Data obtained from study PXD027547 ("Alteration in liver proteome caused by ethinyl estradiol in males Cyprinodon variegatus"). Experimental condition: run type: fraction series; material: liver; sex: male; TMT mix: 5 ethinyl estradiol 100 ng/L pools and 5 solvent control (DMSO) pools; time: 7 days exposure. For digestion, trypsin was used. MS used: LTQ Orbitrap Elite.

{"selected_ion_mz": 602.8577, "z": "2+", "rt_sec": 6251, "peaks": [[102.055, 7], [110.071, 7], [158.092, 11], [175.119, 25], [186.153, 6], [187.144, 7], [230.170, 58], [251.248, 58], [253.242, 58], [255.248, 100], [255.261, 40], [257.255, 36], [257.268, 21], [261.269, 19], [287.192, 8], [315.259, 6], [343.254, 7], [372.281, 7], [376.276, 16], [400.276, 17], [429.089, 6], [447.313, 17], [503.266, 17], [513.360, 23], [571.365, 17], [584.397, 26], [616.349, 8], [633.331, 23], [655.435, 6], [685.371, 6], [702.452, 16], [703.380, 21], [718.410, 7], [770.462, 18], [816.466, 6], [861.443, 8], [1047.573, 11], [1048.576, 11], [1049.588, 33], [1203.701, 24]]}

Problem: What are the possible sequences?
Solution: [TMT6plex]-TGDLSLTLR
ID confidence: almost certain
Could also be: none found

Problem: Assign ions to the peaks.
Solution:
158.09	y1-17
175.12	y1
230.17	tag ion
503.27	b3
616.35	b4
685.37	b5-18
702.45	y6
703.38	b5
816.47	b6

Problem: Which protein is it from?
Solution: Immunoglobulin-like beta-sandwich domain-containing protein (A0A3Q2DMU2), residues 42 to 50.

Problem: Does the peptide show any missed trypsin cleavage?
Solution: No missed sites.

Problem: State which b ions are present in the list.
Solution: b3, b4, b5 and b6.

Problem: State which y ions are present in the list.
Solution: y1 and y6.